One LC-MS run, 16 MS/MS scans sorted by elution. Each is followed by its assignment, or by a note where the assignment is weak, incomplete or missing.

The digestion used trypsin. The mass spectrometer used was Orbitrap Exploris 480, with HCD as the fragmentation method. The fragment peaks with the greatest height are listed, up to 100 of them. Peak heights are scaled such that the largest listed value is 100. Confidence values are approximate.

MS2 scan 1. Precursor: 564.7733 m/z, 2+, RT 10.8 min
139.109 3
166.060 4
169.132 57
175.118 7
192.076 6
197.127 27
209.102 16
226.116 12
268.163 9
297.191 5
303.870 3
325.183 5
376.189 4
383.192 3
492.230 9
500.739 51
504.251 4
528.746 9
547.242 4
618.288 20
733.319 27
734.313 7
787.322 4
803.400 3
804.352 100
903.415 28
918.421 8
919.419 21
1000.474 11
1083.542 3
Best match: GAPVADNQNSR (prob. 0.99)
Modifications: none
Formula: C44H73N17O18
Share of listed intensity explained: 81%
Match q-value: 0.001
Specificity: one end was not made by the enzyme
Residues the ladder does not order: G1-A2, N9-S10
What each peak is: 169.13: internal PV-28 | 175.12: y1 | 197.13: internal PV | 226.12: b3 | 268.16: internal APV | 297.19: a4 | 325.18: b4 | 376.19: y3 | 383.19: internal PVAD | 492.23: y9-17(2+) | 500.74: y9(2+) | 504.25: y4 | 618.29: y5 | 733.32: y6 | 787.32: y7-17 | 804.35: y7 | 903.42: y8 | 1000.47: y9

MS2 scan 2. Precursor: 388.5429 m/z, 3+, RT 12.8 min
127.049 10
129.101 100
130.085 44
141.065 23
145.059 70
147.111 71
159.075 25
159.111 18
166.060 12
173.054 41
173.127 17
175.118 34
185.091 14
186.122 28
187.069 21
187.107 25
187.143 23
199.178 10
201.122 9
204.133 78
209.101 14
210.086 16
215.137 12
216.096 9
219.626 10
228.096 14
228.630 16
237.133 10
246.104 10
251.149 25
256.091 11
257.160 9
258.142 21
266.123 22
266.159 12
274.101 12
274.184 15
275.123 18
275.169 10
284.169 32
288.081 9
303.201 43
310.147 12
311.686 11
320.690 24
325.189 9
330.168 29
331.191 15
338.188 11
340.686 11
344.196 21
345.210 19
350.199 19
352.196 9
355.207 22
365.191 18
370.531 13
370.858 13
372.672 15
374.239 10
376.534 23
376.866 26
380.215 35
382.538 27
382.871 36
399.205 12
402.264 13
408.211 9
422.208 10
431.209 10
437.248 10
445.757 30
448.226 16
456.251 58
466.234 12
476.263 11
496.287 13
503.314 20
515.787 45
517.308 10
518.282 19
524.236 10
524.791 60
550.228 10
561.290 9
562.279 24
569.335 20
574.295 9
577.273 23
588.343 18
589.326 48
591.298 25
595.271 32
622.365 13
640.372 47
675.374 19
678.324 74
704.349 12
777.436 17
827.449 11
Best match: N[+0.9840]GTLHHTVVGK (prob. 0.99)
Modifications: deamidation on N1
Formula: C50H82N16O16
Share of listed intensity explained: 46%
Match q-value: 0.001
Residues the ladder does not order: none
What each peak is: 129.10: y1-18 | 130.09: y1-17 | 145.06: a2 | 147.11: y1 | 173.05: b2 | 186.12: y2-18 | 187.11: y2-17 | 204.13: y2 | 246.10: a3 | 256.09: b3-18 | 274.10: b3 | 303.20: y3 | 311.69: y6-18(2+) | 320.69: y6(2+) | 331.19: y9(3+) | 350.20: y10(3+) | 352.20: internal TLH | 372.67: b7-18(2+) | 380.22: y7-18(2+) | 382.54: p-18(3+) | 382.87: p-17(3+) | 402.26: y4 | 422.21: b8-18(2+) | 431.21: b8(2+) | 437.25: y8-17(2+) | 445.76: y8(2+) | 496.29: y9(2+) | 503.31: y5 | 515.79: y10-18(2+) | 524.24: b5 | 524.79: y10(2+) | 622.37: y6-18 | 640.37: y6 | 777.44: y7

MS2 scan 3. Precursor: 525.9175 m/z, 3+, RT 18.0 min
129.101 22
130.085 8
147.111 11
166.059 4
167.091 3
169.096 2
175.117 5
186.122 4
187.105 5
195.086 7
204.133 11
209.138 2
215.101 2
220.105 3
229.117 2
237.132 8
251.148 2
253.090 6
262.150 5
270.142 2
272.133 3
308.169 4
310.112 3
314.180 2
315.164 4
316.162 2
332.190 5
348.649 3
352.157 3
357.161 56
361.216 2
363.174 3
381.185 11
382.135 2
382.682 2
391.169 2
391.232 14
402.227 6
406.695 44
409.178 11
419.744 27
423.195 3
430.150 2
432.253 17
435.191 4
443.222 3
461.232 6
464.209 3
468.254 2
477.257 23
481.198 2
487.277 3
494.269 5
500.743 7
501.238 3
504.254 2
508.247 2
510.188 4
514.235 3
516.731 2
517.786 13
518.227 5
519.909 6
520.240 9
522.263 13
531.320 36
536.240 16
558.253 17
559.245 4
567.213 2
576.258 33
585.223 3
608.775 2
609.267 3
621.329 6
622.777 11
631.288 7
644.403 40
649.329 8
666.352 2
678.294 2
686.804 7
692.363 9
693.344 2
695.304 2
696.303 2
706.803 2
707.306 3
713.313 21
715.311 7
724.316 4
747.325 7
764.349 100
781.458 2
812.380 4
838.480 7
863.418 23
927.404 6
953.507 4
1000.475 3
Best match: RDYTLDVHDEQGK (prob. 0.99)
Modifications: none
Formula: C66H102N20O25
Share of listed intensity explained: 63%
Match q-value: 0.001
Specificity: one end was not made by the enzyme
Residues the ladder does not order: R1-D2
What each peak is: 129.10: y1-18 | 130.09: y1-17 | 147.11: y1 | 186.12: y2-18 | 187.11: y2-17 | 204.13: y2 | 209.14: internal VH-28 | 215.10: internal DV | 229.12: internal LD | 237.13: internal VH | 253.09: internal HD | 272.13: b2 | 314.18: y3-18 | 315.16: y3-17 | 316.16: b5-18(2+) | 332.19: y3 | 348.65: y6-17(2+) | 352.16: internal DVH | 357.16: y6(2+) | 381.19: y10(3+) | 382.14: internal HDE | 382.68: b6(2+) | 406.70: y7(2+) | 430.15: internal DEQG | 435.19: b3 | 443.22: y4-18 | 461.23: y4 | 464.21: y8(2+) | 481.20: internal VHDE | 500.74: b8(2+) | 508.25: a4 | 510.19: internal HDEQ | 518.23: b4-18 | 519.91: p-18(3+) | 520.24: p-17(3+) | 536.24: b4 | 558.25: b9(2+) | 576.26: y5 | 621.33: a5 | 622.78: b10(2+) | 649.33: b5 | 678.29: b11-17(2+) | 686.80: b11(2+) | 695.30: y6-18 | 706.80: b12-17(2+) | 707.31: b12-17(2+) iso1 | 713.31: y6 | 715.31: b12(2+) | 747.33: b6-17 | 764.35: b6 | 812.38: y7 | 863.42: b7 | 927.40: y8 | 1000.48: b8

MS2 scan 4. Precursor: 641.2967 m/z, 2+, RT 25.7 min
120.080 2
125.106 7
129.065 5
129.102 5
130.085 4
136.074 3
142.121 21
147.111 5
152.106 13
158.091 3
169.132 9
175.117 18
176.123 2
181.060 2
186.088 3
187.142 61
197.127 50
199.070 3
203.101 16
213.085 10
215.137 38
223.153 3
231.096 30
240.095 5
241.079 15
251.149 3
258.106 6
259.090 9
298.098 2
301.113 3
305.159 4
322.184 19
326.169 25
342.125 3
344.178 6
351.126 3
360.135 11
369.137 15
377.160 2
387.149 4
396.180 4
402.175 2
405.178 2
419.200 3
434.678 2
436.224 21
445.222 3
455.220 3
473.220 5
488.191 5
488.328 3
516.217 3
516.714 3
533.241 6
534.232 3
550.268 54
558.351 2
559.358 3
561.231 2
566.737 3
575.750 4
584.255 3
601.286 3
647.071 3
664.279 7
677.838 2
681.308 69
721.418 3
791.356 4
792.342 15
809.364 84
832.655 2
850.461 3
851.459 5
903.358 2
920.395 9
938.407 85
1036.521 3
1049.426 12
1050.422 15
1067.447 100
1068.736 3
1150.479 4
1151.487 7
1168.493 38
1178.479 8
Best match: not identified

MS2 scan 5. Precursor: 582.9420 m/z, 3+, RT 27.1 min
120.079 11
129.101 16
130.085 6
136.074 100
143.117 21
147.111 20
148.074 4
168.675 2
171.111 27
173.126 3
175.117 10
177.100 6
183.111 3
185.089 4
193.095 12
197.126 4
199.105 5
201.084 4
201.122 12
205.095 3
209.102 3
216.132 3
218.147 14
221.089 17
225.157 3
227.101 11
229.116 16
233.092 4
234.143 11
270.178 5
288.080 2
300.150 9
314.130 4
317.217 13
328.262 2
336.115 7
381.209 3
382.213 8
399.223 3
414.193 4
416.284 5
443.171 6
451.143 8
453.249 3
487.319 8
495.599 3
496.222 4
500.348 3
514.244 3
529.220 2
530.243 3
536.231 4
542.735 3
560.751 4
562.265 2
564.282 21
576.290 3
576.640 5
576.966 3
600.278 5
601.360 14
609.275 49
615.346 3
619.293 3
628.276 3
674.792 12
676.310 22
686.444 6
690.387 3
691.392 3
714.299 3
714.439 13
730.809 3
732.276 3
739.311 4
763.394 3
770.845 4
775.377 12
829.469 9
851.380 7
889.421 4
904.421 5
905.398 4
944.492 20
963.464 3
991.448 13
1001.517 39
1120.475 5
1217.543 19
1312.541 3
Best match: VAVEMPESEVGGSHYR (prob. 0.99)
Modifications: none
Formula: C74H115N21O26S
Share of listed intensity explained: 49%
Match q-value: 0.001
Specificity: one end was not made by the enzyme
Residues the ladder does not order: V1-A2, S13-Y15
What each peak is: 136.07: immonium Y | 143.12: a2 | 171.11: b2 | 175.12: y1 | 199.11: internal PE-28 | 201.12: internal VE-28 | 227.10: internal PE | 229.12: internal VE | 270.18: b3 | 300.15: internal AVE | 314.13: internal PES | 381.21: b4-18 | 399.22: b4 | 443.17: internal PESE | 496.22: y9(2+) | 560.75: y10(2+) | 562.27: y4 | 600.28: y11-18(2+) | 609.28: y11(2+) | 619.29: y5 | 674.79: y12(2+) | 676.31: y6 | 730.81: y13-17(2+) | 739.31: y13(2+) | 775.38: y7 | 904.42: y8 | 991.45: y9 | 1120.48: y10 | 1217.54: y11

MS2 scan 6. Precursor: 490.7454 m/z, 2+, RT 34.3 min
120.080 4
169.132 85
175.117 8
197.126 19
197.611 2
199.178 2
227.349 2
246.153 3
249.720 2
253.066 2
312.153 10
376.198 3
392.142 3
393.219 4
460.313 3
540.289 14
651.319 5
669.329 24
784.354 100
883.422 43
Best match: PVDEFFAR (prob. 0.99)
Modifications: none
Formula: C46H65N11O13
Share of listed intensity explained: 96%
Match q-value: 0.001
Residues the ladder does not order: none
What each peak is: 120.08: immonium F | 169.13: a2 | 175.12: y1 | 197.13: b2 | 246.15: y2 | 312.15: b3 | 376.20: y3-17 | 392.14: internal DEF | 393.22: y3 | 540.29: y4 | 651.32: y5-18 | 669.33: y5 | 784.35: y6 | 883.42: y7

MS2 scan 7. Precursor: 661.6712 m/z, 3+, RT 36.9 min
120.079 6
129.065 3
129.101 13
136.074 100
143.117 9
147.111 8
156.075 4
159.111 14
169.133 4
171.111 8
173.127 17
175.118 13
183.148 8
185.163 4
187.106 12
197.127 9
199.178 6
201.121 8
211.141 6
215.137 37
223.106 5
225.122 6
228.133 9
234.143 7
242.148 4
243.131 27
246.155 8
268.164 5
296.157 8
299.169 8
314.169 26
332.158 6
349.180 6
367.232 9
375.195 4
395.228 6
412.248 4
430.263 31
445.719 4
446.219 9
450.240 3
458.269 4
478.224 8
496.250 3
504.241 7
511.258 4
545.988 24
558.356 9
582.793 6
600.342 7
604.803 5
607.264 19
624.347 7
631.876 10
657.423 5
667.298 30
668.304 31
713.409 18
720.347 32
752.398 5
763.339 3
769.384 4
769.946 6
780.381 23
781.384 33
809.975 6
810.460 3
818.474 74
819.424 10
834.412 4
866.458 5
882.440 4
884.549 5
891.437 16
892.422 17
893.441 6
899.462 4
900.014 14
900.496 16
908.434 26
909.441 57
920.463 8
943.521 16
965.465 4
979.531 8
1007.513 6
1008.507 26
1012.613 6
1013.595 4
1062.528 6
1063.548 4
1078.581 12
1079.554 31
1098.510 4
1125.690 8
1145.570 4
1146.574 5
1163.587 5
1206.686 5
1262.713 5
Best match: TVTRPWGTYTVLEESSR selected as M+1 (prob. 0.99)
Modifications: none
Formula: C87H136N24O29
Share of listed intensity explained: 25%
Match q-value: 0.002
Residues the ladder does not order: T1-V2, T3-R4, P5-T8
What each peak is: 136.07: immonium Y | 173.13: a2 | 175.12: y1 | 201.12: b2 | 332.16: y3-17 | 349.18: y3 | 450.24: b8(2+) | 458.27: b4 | 478.22: y4 | 607.26: y5 | 720.35: y6 | 781.38: b7-17 | 819.42: y7 | 882.44: b8-17 | 891.44: y15(2+) | 899.46: b8 | 920.46: y8 | 1062.53: b9 | 1145.57: b10-18 | 1146.57: b10-18 iso1 | 1163.59: b10

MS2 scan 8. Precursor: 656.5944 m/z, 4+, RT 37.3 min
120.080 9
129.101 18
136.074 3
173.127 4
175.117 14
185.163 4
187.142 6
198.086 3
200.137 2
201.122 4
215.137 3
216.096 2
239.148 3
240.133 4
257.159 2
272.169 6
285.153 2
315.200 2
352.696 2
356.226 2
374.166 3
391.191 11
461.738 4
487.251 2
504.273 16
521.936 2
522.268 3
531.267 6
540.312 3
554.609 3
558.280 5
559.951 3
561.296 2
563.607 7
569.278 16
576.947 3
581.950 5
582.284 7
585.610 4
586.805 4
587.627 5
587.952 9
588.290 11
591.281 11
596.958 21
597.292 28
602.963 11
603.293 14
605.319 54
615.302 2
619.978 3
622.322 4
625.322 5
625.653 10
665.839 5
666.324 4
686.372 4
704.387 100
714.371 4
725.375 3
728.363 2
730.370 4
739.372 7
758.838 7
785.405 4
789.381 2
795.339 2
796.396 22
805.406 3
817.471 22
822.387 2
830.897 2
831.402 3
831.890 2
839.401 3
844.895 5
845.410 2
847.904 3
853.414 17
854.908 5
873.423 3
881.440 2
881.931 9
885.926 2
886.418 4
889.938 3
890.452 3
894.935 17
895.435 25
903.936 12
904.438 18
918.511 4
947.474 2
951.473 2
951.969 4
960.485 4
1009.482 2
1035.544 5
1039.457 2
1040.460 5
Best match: unknown

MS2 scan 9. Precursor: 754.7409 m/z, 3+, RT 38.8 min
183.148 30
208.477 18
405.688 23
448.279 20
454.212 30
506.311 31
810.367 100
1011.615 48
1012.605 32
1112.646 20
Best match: DESRPPQPIETPVTNNIILK selected as M+1 (prob. 0.60); none of these (prob. 0.40)
What each peak is: 405.69: b7(2+) | 454.21: b8(2+) | 506.31: y9(2+) | 810.37: b7 | 1011.62: y9 | 1112.65: y10

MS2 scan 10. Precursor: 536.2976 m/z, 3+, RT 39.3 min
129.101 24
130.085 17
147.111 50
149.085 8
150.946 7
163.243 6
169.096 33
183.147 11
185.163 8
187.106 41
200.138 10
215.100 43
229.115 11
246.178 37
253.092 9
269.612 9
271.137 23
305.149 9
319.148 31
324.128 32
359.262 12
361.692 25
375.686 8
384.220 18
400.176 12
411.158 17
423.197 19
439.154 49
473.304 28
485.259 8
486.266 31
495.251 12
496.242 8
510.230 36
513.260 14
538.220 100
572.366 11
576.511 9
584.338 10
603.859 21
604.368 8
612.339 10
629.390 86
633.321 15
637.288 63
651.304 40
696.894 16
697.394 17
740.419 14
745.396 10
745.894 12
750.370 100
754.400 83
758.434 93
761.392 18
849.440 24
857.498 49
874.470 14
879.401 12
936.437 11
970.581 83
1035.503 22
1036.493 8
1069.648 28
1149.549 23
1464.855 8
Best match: no reliable match

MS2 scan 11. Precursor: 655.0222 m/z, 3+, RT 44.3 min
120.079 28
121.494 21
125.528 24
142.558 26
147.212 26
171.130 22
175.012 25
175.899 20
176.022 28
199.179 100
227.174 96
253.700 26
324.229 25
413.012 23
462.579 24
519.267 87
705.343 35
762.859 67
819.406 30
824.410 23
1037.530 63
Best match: LLVLDGVTDPHNLGAC[+57.0215]LR (prob. 0.90)
Modifications: carbamidomethylation on C16
Formula: C85H143N25O26S
Share of listed intensity explained: 58%
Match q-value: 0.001
Specificity: one end was not made by the enzyme
Residues the ladder does not order: G6-D9, P10-G14, A15-R18
What each peak is: 199.18: a2 | 227.17: b2 | 519.27: y4 | 705.34: y13(2+) | 762.86: y14(2+) | 819.41: y15(2+) | 1037.53: y9

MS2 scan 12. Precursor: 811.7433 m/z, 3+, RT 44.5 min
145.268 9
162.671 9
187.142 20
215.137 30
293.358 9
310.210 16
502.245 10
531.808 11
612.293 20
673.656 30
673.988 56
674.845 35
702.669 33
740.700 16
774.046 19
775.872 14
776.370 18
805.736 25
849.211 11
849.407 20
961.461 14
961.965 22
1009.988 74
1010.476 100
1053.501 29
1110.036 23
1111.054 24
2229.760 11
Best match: LTLSPSHFSDGNDRFE[+14.0157]ALLSGR (prob. 0.15); LTLSPSHFSDGNDR[+14.0157]FEALLSGR (prob. 0.15); LTLSPSHFSDGND[+14.0157]RFEALLSGR (prob. 0.05); none of these (prob. 0.65)
What each peak is, assuming the first: 187.14: a2 | 215.14: b2 | 310.21: b3-18 | 531.81: y9(2+) | 674.85: y12(2+) | 702.67: y19(3+) | 774.05: y21(3+) | 775.87: y14(2+) | 776.37: y14(2+) iso1 | 805.74: p-18(3+) | 849.41: y15(2+) | 961.46: y17(2+) | 961.97: y17(2+) iso1 | 1009.99: y18(2+) | 1053.50: y19(2+) | 1110.04: y20(2+)

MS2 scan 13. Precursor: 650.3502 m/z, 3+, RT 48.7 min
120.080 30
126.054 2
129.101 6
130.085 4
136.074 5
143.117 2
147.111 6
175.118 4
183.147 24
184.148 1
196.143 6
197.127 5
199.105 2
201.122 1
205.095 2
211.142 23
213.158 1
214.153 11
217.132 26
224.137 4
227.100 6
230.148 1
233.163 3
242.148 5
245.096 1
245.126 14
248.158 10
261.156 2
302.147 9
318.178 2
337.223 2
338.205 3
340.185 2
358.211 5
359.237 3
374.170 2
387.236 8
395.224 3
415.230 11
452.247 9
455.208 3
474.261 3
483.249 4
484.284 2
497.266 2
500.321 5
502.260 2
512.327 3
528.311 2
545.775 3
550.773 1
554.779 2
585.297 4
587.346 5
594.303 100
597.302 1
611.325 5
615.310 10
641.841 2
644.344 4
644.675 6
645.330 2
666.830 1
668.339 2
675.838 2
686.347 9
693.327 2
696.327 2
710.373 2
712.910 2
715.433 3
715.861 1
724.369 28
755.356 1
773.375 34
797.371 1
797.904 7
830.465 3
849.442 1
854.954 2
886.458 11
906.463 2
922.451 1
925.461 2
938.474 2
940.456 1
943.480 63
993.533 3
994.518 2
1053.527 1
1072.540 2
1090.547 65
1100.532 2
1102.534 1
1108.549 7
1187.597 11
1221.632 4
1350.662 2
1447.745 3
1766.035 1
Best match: QIIFPEIDYDKIDALR (prob. 0.99)
Modifications: none
Formula: C90H141N21O27
Share of listed intensity explained: 33%
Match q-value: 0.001
Specificity: one end was not made by the enzyme
Residues the ladder does not order: Q1-I2, A14-L15
What each peak is: 120.08: immonium F | 136.07: immonium Y | 175.12: y1 | 214.15: a2 | 224.14: b2-18 | 242.15: b2 | 337.22: b3-18 | 338.21: b3-17 | 340.19: internal PEI | 358.21: internal IFP | 359.24: y3 | 374.17: internal FPE | 455.21: internal PEID | 474.26: y4 | 484.28: b4-18 | 497.27: y8(2+) | 545.78: y9-18(2+) | 554.78: y9(2+) | 587.35: y5 | 611.33: y10(2+) | 644.34: p-18(3+) | 644.68: p-17(3+) | 666.83: y11-18(2+) | 675.84: y11(2+) | 710.37: b6-18 | 715.43: y6 | 715.86: y12-17(2+) | 724.37: y12(2+) | 797.90: y13(2+) | 830.47: y7 | 938.47: b8-18 | 993.53: y8 | 1090.55: y9-18 | 1102.53: b9-17 | 1108.55: y9 | 1221.63: y10 | 1350.66: y11 | 1447.75: y12

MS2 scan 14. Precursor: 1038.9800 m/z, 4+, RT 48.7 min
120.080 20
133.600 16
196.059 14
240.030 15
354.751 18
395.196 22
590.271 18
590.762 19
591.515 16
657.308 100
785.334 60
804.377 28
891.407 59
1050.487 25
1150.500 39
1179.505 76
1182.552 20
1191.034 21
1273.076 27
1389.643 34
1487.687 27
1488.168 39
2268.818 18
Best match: ERPGSEEPPAEPVSFYTQPFSHYGQALC[+57.0215]VSFPQPC[+57.0215]R selected as M+1 (prob. 0.30); ERPGSEEPPAEPVSFYTQPFSHYGQ[+0.9840]ALC[+57.0215]VSFPQPC[+57.0215]R (prob. 0.15); ERPGSEEPPAEPVSFYTQ[+0.9840]PFSHYGQALC[+57.0215]VSFPQPC[+57.0215]R (prob. 0.10); none of these (prob. 0.45)
What each peak is, assuming the first: 120.08: immonium F | 590.27: b11(2+) | 657.31: y5 | 785.33: b7 | 804.38: y6 | 891.41: y7 | 1050.49: b10 | 1150.50: y9 | 1179.51: b11

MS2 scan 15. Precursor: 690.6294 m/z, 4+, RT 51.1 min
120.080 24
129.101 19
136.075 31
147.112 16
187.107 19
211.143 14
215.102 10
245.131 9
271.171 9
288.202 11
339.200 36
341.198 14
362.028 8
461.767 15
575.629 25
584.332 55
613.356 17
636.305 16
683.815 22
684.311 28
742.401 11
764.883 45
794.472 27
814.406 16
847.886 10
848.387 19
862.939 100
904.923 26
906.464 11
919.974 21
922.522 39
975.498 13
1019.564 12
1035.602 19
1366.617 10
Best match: LKGDAVPIQIPVGAEDHFEGVVD[+14.0157]LVK (prob. 0.20); LKGDAVPIQIPVGAEDHFE[+14.0157]GVVDLVK (prob. 0.15); none of these (prob. 0.65)
What each peak is, assuming the first: 120.08: immonium F | 129.10: y1-18 | 147.11: y1 | 211.14: internal PI | 339.20: internal PIQ | 341.20: b7(2+) | 461.77: b9(2+) | 575.63: y16(3+) | 584.33: b6 | 764.88: y14(2+) | 794.47: b8 | 814.41: y15(2+) | 862.94: y16(2+) | 922.52: b9 | 1019.56: y9 | 1035.60: b10

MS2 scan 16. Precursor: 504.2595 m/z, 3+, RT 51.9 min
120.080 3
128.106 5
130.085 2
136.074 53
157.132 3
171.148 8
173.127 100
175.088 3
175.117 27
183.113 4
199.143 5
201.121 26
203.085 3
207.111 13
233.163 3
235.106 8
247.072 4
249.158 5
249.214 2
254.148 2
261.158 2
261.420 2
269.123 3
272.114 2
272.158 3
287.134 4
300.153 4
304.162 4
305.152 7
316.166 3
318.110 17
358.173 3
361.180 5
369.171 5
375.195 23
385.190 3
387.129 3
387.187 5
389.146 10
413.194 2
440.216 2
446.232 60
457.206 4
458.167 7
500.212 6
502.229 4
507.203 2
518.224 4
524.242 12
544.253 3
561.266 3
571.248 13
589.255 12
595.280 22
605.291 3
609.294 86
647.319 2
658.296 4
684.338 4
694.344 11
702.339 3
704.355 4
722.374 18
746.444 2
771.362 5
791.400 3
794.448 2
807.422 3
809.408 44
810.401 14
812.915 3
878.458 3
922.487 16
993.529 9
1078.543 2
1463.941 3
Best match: SIADMALSLYAAER (prob. 0.99)
Modifications: none
Formula: C65H107N17O22S
Share of listed intensity explained: 78%
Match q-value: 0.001
Specificity: one end was not made by the enzyme
Residues the ladder does not order: S1-I2
What each peak is: 136.07: immonium Y | 173.13: a2 | 175.09: internal MA-28 | 175.12: y1 | 183.11: b2-18 | 201.12: b2 | 203.09: internal MA | 207.11: internal YA-28 | 235.11: internal YA | 247.07: internal DM | 254.15: b3-18 | 272.16: b3 | 287.13: y2-17 | 300.15: internal IAD | 304.16: y2 | 305.15: y5(2+) | 316.17: internal MAL | 318.11: internal ADM | 358.17: y3-17 | 369.17: b4-18 | 375.20: y3 | 387.19: b4 | 389.15: internal ADMA | 446.23: y4 | 500.21: b5-18 | 518.22: b5 | 561.27: a6 | 571.25: b6-18 | 589.26: b6 | 609.29: y5 | 684.34: b7-18 | 702.34: b7 | 722.37: y6 | 771.36: b8-18 | 791.40: y7-18 | 809.41: y7 | 922.49: y8 | 993.53: y9